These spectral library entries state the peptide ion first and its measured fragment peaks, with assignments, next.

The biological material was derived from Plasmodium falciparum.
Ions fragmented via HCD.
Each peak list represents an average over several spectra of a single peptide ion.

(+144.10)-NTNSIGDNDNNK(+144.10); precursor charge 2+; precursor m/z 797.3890
134.764 <167>
145.107 <195> "cleaved tag"
145.113 <160>
291.214 <445> "y1"
330.060 <167>
378.716 <193>
405.257 <308> "y2"
425.572 <174>
425.615 <158>
474.242 <549> "b3"
502.272 <358> "y3-NH3"
517.298 <162>
519.300 <1000> "y3"
523.472 <764>
533.280 <177> "a4"
537.484 <168>
543.265 <866> "b4-H2O"
551.503 <651>
561.274 <784> "b4"
602.202 <175>
634.327 <355> "y4"
656.347 <489> "b5-H2O"
658.344 <158>
674.357 <154> "b5"
748.370 <654> "y5"
788.379 <406> "precursor-H2O^2"
788.875 <508> "precursor-NH3^2"
846.404 <181> "b7"
903.394 <242> "y7-NH3"
920.416 <595> "y7"
1076.624 <155>
1083.176 <157>
1388.462 <198>
1481.760 <162>
1525.938 <171>
1556.678 <203>
1813.560 <156>
1819.387 <156>
1840.321 <163>
1950.109 <157>
Match probability: 0.99

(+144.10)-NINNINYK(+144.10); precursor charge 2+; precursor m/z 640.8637
136.076 <217> "imm(Y)"
145.109 <452> "cleaved tag"
173.092 <115>
259.151 <179> "b1"
291.214 <755> "y1"
365.737 <247>
382.747 <121>
401.257 <327>
454.278 <467> "y2"
468.791 <276>
482.788 <222>
491.301 <303>
532.819 <114>
540.281 <167>
540.784 <208>
546.818 <499>
551.293 <128> "y3-NH3"
568.320 <678> "y3"
600.323 <430> "b4"
608.350 <378>
608.852 <572>
609.346 <260>
609.840 <136>
611.359 <213>
619.374 <127>
619.870 <1000>
623.366 <134>
623.844 <121>
624.347 <315>
631.856 <166> "precursor-H2O^2"
632.351 <694> "precursor-NH3^2"
632.855 <818> "precursor-NH3^2 isotope"
681.403 <171> "y4"
713.406 <181> "b5"
730.470 <298>
795.450 <162> "y5"
801.506 <439>
909.491 <218> "y6"
964.571 <186>
1136.616 <131>
Match probability: 0.99

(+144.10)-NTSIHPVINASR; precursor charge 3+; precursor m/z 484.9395
110.072 <1000> "imm(H)"
129.103 <65>
130.087 <42>
136.076 <59>
145.109 <125> "cleaved tag"
147.114 <41>
158.093 <67> "y1-NH3"
169.134 <432> "internal PV-CO"
170.094 <34>
175.120 <148> "y1"
197.129 <214> "internal PV"
228.136 <54> "internal IN"
232.143 <58>
245.126 <58> "y2-NH3"
259.154 <84> "b1"
291.216 <204>
333.190 <49> "y3"
349.193 <106> "b5^2"
360.202 <79> "b2"
378.724 <75> "y7^2"
385.198 <133>
386.256 <54>
403.208 <95>
411.214 <62>
419.239 <42> "a3"
429.224 <294> "b3-H2O"
430.205 <42> "b3-NH3"
433.257 <57>
447.234 <466> "b3"
452.784 <44>
514.315 <39>
530.310 <43>
532.325 <128> "a4"
542.309 <430> "b4-H2O"
560.319 <894> "b4"
590.368 <87>
659.388 <280> "y6"
669.383 <65> "a5"
697.379 <92> "b5"
756.441 <465> "y7"
Match probability: 0.98

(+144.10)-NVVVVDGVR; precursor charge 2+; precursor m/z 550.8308
110.071 <151>
127.087 <99>
136.076 <104>
145.109 <254> "cleaved tag"
158.092 <156> "y1-NH3"
163.119 <96>
175.119 <532> "y1"
259.151 <253> "b1"
291.215 <602>
296.172 <210>
331.209 <1000> "y3"
358.221 <247> "b2"
362.252 <123>
378.248 <98>
402.246 <114>
404.299 <190>
418.205 <108>
429.294 <104> "a3"
457.289 <335> "b3"
473.283 <82>
487.265 <94>
529.853 <461>
542.844 <81>
545.305 <320> "y5"
556.358 <332> "b4"
575.328 <149>
603.358 <94>
644.373 <604> "y6"
646.364 <231>
655.428 <90> "b5"
681.453 <84>
682.362 <82>
685.329 <108>
743.442 <465> "y7"
755.440 <256>
759.447 <158>
770.454 <185> "b6"
842.510 <400> "y8"
887.505 <155>
956.553 <673>
Match probability: 0.99

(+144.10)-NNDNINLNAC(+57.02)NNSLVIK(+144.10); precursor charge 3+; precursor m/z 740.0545
102.055 <75>
110.072 <194>
129.103 <108>
133.044 <75> "imm(C(cam))"
133.061 <65>
136.076 <342>
145.109 <196> "cleaved tag"
147.113 <88>
184.073 <94> "internal NS-H2O"
200.140 <113> "internal NI-CO"
201.124 <68> "internal SL"
202.083 <88> "internal NS"
212.068 <105>
228.135 <171> "internal NI"
228.183 <68>
229.094 <160> "internal NN"
230.078 <115> "internal ND"
259.154 <117> "b1"
291.216 <1000> "y1"
390.287 <68>
392.265 <125>
404.301 <641> "y2"
405.260 <74>
471.745 <66>
488.224 <177> "b3"
491.334 <81>
503.370 <307> "y3"
564.286 <84>
602.269 <408> "b4"
616.455 <145> "y4"
650.334 <77>
669.335 <100>
673.343 <118>
682.326 <75>
690.837 <267>
691.336 <289>
703.487 <119> "y5"
715.354 <299> "b5"
829.397 <317> "b6"
942.482 <110> "b7"
Match probability: 0.99